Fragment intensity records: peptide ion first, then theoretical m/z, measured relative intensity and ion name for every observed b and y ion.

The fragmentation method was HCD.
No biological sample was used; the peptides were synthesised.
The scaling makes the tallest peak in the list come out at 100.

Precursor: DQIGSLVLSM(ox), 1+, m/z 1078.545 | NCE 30
166.0532 22 y1
244.0928 100 b2
253.0853 86 y2
366.1693 53 y3
414.1983 37 b4
465.2378 21 y4
501.2303 34 b5
614.3144 58 b6
713.3828 71 b7
826.4669 16 b8

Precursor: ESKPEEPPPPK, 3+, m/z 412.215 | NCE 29
147.1128 16 y1
171.1128 2 y3^2
217.0819 14 b2
219.6392 9 y4^2
244.1656 37 y2
268.1656 50 y5^2
341.2183 100 y3
350.6610 5 b6^2
399.1874 8 b7^2
438.2711 91 y4
442.2296 4 b4
509.7820 10 y9^2
535.3239 48 y5
571.2722 23 b5
700.3148 43 b6
797.3676 3 b7
890.4618 10 y8

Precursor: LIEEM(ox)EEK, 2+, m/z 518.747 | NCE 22
147.1128 2 y1
227.1754 47 b2
276.1554 2 y2
356.2180 4 b3
405.6629 3 y6^2
462.2050 6 y7^2
552.2334 3 y4
681.2760 10 y5
810.3186 100 y6
890.3812 1 b7
923.4026 9 y7

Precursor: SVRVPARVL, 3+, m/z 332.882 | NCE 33
132.1019 100 y1
172.1080 12 b3^2
231.1703 6 y2
278.1843 6 y5^2
343.2088 52 b3
383.7378 6 b7^2
387.2714 9 y3
405.7690 18 y7^2
442.2773 18 b4
455.3033 12 y8^2
458.3085 39 y4
555.3613 48 y5

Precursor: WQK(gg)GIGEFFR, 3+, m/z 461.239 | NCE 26
175.1190 7 y1
235.1315 5 y3^2
315.1452 11 b2
322.1874 16 y2
328.1635 5 y5^2
364.1979 2 b5^2
457.2299 2 b7^2
469.2558 53 y3
534.2853 16 y8^2
557.2831 4 b3
598.2984 22 y4
614.3045 7 b4
655.3198 100 y5
727.3886 9 b5
768.4039 6 y6
784.4100 2 b6
825.4254 9 y7

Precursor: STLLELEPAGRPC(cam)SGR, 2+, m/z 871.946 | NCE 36
175.1190 18 y1
189.0870 10 b2
232.1404 4 y2
302.1711 31 b3
415.2551 18 b4
479.2378 100 y9^2
543.7591 3 y10^2
544.2977 17 b5
576.2559 44 y5
600.3011 30 y11^2
721.3644 5 y13^2
777.9065 15 y14^2
828.4303 3 y15^2
957.4683 26 y9
1086.5109 4 y10
1167.6368 10 b11

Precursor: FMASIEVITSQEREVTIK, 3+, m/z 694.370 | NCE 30
147.1128 17 y1
260.1969 11 y2
279.1162 46 b2
350.1533 11 b3
361.2445 10 y3
437.1853 2 b4
460.3130 3 y4
595.8224 8 y10^2
652.3644 19 y11^2
701.8986 23 y12^2
745.4567 5 y6
766.4199 54 y13^2
822.9620 20 y14^2
866.4780 37 y15^2
874.4993 3 y7
901.9965 100 y16^2
967.5168 13 y17^2
967.9982 18 b17^2
1002.5579 2 y8
1089.5898 10 y9
1190.6376 23 y10
1303.7216 14 y11
1402.7900 6 y12

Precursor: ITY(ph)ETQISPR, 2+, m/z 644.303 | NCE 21
175.1190 18 y1
215.1390 47 b2
272.1717 33 y2
359.2037 100 y3
458.1687 14 b3
472.2878 30 y4
537.2368 6 y8^2
587.2112 18 b4
587.7606 90 y9^2
600.3464 15 y5
688.2590 5 b5
701.3940 26 y6
816.3175 26 b6
830.4366 23 y7
929.4016 64 b7
1016.4336 13 b8
1073.4663 91 y8
1174.5140 14 y9

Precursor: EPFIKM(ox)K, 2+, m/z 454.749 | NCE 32
147.1128 31 y1
227.1026 4 b2
268.1673 2 y4^2
294.1482 79 y2
341.7014 28 y5^2
374.1711 1 b3
390.2278 52 y6^2
422.2432 100 y3
535.3272 45 y4
615.3501 2 b5
682.3956 46 y5
762.3855 11 b6
779.4484 3 y6

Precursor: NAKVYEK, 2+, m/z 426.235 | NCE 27
147.1128 51 y1
186.0873 29 b2
276.1554 17 y2
314.1823 7 b3
333.6947 19 y5^2
369.2133 40 y6^2
413.2507 25 b4
439.2187 37 y3
538.2871 77 y4
576.3140 11 b5
666.3821 100 y5
705.3566 24 b6
737.4192 49 y6

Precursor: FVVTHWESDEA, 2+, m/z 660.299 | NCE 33
219.0975 19 y2
247.1441 100 b2
421.1565 8 y4
584.3191 24 b5
770.3984 28 b6
873.3373 14 y7
899.4410 35 b7
974.3850 16 y8
986.4730 18 b8
1073.4534 39 y9
1101.5000 65 b9
1230.5426 10 b10